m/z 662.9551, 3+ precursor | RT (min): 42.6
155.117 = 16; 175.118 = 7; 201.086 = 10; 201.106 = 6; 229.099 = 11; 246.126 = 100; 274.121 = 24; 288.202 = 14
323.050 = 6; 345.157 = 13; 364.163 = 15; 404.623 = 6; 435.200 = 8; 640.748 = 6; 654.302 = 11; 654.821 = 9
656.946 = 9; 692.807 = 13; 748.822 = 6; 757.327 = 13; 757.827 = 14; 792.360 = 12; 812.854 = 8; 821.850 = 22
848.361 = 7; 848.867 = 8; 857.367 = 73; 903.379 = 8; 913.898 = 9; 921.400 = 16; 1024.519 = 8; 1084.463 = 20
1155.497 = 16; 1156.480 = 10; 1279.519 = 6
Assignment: C(+57.02)LAEETQAYEKNDAC(+57.02)GK
Confidence: 99%
Formula: C80H127N23O32S2 | Cleavages seen: 11 of 16 | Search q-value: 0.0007 | Source protein: Mucin-2 (Fcgbp, E9Q9C6) | Position in protein: 2214-2230 | Observed mass: 1985.843 Da | Residues the ladder does not order: T6-Q7, K11-D13, C15-K17
Assigned peaks: 201.086 is internal-AE | 246.126 is a2 | 274.121 is b2 | 345.157 is b3 | 364.163 is y3 | 435.200 is y4 | 656.946 is precursor-H2O+++ | 692.807 is y12++ | 748.822 is y13-NH3++ | 757.327 is y13++ | 757.827 is y13++ iso1 | 792.360 is y7 | 821.850 is y14++ | 848.361 is y15-H2O++ | 848.867 is y15-H2O++ iso1 | 857.367 is y15++ | 903.379 is b8 | 913.898 is y16++ | 921.400 is y8 | 1084.463 is y9 | 1155.497 is y10

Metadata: Sample conditions: strain: C57BL/6J; material: feces; treatment: 20% casein protein diet. Enzyme: trypsin. The instrument was Q Exactive HF, and the fragmentation method was HCD.